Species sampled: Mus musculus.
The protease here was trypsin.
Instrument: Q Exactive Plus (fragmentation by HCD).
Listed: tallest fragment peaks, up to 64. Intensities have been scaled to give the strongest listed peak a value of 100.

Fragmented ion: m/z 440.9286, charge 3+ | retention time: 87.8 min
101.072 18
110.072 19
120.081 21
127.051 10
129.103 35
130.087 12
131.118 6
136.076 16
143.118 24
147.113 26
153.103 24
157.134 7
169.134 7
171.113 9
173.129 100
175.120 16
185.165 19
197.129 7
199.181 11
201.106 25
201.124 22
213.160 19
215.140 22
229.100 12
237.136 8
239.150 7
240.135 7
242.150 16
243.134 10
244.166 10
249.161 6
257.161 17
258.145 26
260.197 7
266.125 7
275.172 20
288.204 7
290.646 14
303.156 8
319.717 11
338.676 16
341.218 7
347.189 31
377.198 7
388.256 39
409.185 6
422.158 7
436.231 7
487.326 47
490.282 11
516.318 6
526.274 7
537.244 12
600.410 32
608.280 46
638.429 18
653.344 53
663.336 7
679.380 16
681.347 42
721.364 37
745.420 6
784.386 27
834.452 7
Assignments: 147.113 -> y1 +K, 275.172 -> y2 +Q, 388.256 -> y3 +L, 487.326 -> y4 +V, 244.166 -> y4²⁺, 600.410 -> y5 +I, 409.185 -> b4, 537.244 -> b5 +Q, 608.280 -> b6 +A, 721.364 -> b7 +L, 834.452 -> b8 +I, 129.103 -> y1-H2O, 130.087 -> y1-NH3, 257.161 -> y2-H2O, 258.145 -> y2-NH3, 341.218 -> internal VLQ, 436.231 -> internal VHQA, 101.072 -> imm(Q), 110.072 -> imm(H)
Suggested sequence: GDVHQALIVLQK [0.99]
Modifications: none; Chemical formula: C59H101N17O17; Error: +5.9 ppm; Share of listed intensity explained: 36%; Bonds covered: 8 of 11; Source protein: Serine/threonine-protein kinase ATR (Atr, Q9JKK8); Precursor neutral mass: 1319.764 Da; Residues whose order the peaks leave open: G1-H4